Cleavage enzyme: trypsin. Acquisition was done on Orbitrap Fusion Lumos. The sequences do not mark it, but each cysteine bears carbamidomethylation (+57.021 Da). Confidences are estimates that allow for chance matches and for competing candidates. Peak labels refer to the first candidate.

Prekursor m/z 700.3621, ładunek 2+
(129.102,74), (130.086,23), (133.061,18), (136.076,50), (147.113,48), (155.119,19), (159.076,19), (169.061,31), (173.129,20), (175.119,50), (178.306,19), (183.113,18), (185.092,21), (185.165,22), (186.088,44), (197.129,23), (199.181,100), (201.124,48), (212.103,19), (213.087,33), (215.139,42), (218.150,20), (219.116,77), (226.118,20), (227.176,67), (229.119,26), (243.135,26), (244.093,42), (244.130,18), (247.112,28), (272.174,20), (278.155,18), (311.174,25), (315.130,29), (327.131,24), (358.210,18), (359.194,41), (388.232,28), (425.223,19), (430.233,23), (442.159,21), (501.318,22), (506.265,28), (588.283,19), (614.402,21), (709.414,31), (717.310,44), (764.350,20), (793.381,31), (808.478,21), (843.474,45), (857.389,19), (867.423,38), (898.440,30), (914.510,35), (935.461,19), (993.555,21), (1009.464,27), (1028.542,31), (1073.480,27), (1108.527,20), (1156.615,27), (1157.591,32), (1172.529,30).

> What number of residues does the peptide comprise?
Length: 13 residues.

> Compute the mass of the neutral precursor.
1398.710 Da = 2 × (m/z − 1.00728).

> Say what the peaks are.
mz,ion
175.119,y1
843.474,y8
215.139,a2
914.510,y9
1157.591,y11
388.232,y4
506.265,y10-NH3++
243.135,b2
501.318,y5
614.402,y6

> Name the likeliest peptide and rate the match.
{"ELENANDLLAAAR": "90%"}

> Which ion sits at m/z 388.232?
The ion y4 accounts for m/z 388.232: the last 4 residues (AAAR), charge 1+.

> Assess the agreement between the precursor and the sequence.
The calculated m/z equals 700.3624; accordingly, the error equals -0.5 ppm.